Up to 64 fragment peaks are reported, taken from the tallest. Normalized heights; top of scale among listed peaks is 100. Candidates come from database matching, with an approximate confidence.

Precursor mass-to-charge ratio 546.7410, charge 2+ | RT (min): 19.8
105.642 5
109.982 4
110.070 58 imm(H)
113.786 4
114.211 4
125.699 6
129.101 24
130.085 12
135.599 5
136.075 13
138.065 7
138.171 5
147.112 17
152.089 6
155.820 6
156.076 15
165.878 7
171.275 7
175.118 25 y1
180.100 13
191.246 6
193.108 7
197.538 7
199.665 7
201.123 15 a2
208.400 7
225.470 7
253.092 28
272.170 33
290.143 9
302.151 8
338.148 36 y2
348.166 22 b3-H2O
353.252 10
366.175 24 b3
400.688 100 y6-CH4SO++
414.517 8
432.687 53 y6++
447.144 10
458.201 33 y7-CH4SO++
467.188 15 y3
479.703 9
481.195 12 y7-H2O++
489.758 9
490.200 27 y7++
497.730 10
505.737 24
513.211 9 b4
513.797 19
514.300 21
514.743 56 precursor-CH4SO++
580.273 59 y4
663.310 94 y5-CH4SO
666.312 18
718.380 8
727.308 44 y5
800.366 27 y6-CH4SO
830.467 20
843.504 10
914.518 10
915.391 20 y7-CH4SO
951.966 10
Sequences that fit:
  IDHM(ox)LEM(diox)R | probable
Molecular formula: C43H73N13O16S2 | Calculated mass: 1091.4740 Da | Protein match: Glutamate dehydrogenase (Fjoh_0708, A5FM33) | Taxon: Flavobacterium johnsoniae | Precursor neutral mass: 1091.467 Da | Stretches of unproven order: none

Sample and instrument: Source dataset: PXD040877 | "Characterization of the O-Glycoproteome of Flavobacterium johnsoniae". Sample origin: Flavobacterium johnsoniae UW101. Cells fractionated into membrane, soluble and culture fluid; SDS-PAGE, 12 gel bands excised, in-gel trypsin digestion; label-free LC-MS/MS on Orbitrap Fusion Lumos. Experimental condition: strain: UW101; material: soluble fraction; extract: SDS-PAGE gel bands, trypsin digest. Proteins were subjected to digestion with trypsin. MS instrument: Orbitrap Fusion Lumos.